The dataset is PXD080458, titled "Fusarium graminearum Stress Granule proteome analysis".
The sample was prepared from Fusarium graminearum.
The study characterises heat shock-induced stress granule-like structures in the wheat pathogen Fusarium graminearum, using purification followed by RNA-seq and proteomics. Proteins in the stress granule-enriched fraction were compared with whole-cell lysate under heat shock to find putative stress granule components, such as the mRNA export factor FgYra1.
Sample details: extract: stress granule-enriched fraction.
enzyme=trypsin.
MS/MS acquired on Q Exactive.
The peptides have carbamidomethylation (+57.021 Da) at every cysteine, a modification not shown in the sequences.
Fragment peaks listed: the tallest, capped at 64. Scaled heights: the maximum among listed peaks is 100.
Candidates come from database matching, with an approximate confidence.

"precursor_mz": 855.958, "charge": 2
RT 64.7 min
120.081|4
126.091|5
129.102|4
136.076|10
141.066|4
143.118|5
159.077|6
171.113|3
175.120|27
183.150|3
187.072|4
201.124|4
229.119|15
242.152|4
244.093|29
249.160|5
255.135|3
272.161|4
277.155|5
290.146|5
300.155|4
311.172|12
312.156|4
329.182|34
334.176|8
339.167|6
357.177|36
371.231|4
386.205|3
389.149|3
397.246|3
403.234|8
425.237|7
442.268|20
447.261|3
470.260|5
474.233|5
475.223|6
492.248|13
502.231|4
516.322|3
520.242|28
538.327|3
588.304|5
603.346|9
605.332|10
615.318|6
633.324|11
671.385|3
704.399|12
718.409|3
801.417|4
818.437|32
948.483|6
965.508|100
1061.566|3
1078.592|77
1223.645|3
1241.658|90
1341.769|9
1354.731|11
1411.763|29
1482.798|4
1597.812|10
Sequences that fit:
1. IN[Deamidated]AGLYIFNTSILDR (prob. 99%)
Mods: deamidation on N2 | Elemental formula: C78H123N19O24 | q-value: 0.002 | Source protein: Mannose-1-phosphate guanyltransferase (MPG1, Q4I1Y5) | Species: Gibberella zeae | Precursor neutral mass: 1709.901 Da | Order not shown by the fragments: none
Peak labels:
ion	m/z
y1	175.120
y2	290.146
y3	403.234
y4	516.322
y5	603.346
y6	704.399
y7	818.437
y8	965.508
y9	1078.592
y10	1241.658
y11	1354.731
y12	1411.763
y13	1482.798
y14	1597.812
b2	229.119
b3	300.155
b4	357.177
b5	470.260
b6	633.324
y3-NH3	386.205
y7-NH3	801.417
y8-NH3	948.483
y9-NH3	1061.566
y10-H2O	1223.645
b4-H2O	339.167
b6-H2O	615.318
a2	201.124
a3	272.161
a4	329.182
a5	442.268
a6	605.332
internal-GL-CO	143.118
internal-N[Deamidated]A-CO	159.077
internal-GL	171.113
internal-N[Deamidated]A	187.072
internal-AGL	242.152
internal-N[Deamidated]AG	244.093
internal-LY-CO	249.160
internal-LY	277.155
internal-GLY	334.176
internal-GLYI	447.261
imm. F	120.081
imm. Y	136.076